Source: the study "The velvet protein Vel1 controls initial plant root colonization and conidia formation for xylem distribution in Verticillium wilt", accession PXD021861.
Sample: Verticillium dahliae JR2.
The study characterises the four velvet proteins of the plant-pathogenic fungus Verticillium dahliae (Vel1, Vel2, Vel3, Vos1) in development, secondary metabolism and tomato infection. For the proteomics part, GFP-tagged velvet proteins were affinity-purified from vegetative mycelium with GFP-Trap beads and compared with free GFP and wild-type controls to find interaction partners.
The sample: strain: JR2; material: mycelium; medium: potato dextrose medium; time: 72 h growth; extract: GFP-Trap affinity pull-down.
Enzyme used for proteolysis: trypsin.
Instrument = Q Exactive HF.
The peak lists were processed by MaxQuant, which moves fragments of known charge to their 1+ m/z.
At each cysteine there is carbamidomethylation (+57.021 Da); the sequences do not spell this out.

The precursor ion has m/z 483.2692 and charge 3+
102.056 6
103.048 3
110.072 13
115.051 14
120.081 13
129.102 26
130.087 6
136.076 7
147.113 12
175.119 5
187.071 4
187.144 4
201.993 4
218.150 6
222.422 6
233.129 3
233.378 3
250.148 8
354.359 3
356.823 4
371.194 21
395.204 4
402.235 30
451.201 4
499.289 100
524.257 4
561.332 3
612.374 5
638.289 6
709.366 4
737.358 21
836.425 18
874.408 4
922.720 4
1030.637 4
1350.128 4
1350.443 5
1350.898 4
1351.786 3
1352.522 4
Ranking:
- GGEGSHLVVIPPSAK (very high, 99%)
Formula: C64H106N18O20; Precursor error: +1.9 ppm; Share of listed intensity explained: 71%; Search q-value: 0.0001; Protein: VWFA domain-containing protein (BJF96_g2306, A0A2J8EAV3); Residues: 167-181; Observed mass: 1446.786 Da
Identified fragments:
imm(E) 102.06
imm(H) 110.07
b2 115.05
y1-18 129.10
y1-17 130.09
y1 147.11
int(GE) 187.07
y2 218.15
y5^2 250.15
int(GSHL) 395.20
y4 402.24
y5 499.29
y6 612.37
b7 638.29
a8 709.37
b8 737.36
b9 836.43